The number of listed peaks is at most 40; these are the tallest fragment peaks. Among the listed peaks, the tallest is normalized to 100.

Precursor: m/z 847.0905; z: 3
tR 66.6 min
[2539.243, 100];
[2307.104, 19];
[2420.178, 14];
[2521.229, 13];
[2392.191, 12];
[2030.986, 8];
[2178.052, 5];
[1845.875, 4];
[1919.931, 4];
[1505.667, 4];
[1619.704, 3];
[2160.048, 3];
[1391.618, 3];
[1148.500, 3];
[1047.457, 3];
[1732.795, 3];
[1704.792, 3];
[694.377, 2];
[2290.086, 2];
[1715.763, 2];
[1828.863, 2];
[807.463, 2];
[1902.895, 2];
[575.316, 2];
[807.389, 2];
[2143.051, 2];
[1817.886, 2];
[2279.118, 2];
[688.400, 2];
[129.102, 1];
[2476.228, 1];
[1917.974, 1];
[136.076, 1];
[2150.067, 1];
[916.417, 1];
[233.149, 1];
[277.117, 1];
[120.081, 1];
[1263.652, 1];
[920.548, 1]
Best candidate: [Gln->pyro-Glu]-QVYEGERAMTKDNNLLGKFELT
P(correct): 99%
Lower-ranked matches: none
Mods: cyclisation to pyroglutamate on the N-terminus
Calculated monoisotopic mass: 2538.2424 Da
Precursor mass error: +2.8 ppm
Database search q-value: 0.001
Protein: Heat shock cognate 71 kDa protein (HSPA8, P11142)
Protein's organism: Homo sapiens
Measured neutral mass: 2538.250 Da
Order not fixed by the main ion series: Q1-A8
Marked peaks: imm(F) = 120.081, imm(Y) = 136.076, y2 = 233.149, y6 = 694.377, y7 = 807.463, b8 = 916.417, y8 = 920.548, b9 = 1047.457, b10 = 1148.500, y11 = 1263.652, b12 = 1391.618, b13 = 1505.667, b14 = 1619.704, a15 = 1704.792, b15-17 = 1715.763, b15 = 1732.795, a16 = 1817.886, b16-17 = 1828.863, b16 = 1845.875, b17 = 1902.895, b18 = 2030.986, a19 = 2150.067, b19-18 = 2160.048, b19 = 2178.052, a20 = 2279.118, b20-17 = 2290.086, b20 = 2307.104, a21 = 2392.191, b21 = 2420.178, prec = 2539.243

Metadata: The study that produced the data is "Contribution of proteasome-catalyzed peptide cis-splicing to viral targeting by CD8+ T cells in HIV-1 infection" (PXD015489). Material from Homo sapiens was analysed. Sample conditions: strain: C8166; material: T cell line cells; treatment: uninfected; extract: HLA class I-bound peptides (W6/32 immunoprecipitation). Undigested sample; no protease applied. The instrument used was Orbitrap Fusion Lumos.